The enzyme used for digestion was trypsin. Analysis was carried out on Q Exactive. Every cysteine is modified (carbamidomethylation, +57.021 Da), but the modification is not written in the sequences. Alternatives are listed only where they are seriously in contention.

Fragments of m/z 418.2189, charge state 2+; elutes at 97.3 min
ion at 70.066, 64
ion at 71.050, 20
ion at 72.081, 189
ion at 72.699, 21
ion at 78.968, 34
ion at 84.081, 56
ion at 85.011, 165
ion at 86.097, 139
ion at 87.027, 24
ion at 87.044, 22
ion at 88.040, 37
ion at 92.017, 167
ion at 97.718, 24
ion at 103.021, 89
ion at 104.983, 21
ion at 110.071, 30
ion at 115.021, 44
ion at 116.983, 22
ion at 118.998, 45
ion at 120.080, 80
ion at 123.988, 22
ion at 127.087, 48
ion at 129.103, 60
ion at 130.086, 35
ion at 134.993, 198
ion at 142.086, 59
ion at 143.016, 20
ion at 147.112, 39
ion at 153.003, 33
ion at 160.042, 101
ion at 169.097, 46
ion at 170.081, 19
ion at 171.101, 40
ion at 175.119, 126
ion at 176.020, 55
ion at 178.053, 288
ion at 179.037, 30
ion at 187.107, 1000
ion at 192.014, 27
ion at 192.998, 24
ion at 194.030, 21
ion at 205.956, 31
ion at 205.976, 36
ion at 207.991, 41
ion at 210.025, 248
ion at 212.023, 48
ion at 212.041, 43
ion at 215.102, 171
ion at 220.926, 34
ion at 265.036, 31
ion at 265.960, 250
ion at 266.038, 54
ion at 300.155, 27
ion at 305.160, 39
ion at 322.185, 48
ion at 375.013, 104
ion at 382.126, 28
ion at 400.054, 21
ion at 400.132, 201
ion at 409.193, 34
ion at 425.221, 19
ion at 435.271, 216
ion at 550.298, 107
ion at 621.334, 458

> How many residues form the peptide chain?
It contains 7 residues.

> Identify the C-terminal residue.
R (arginine).

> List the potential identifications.
DVADIFR [98%]

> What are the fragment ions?
72.08 -> immonium V; 86.10 -> immonium L/I; 88.04 -> a1; 120.08 -> immonium F; 175.12 -> y1; 187.11 -> a2; 215.10 -> b2; 300.16 -> internal ADI; 305.16 -> y2-NH3; 322.19 -> y2; 435.27 -> y3; 550.30 -> y4; 621.33 -> y5

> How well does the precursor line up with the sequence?
The mass error is -0.4 ppm, as the calculated m/z is 418.2191.

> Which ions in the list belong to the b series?
b2.

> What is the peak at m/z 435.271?
Peak at m/z 435.271, assigned y3: the last 3 residues (IFR), charge 1+.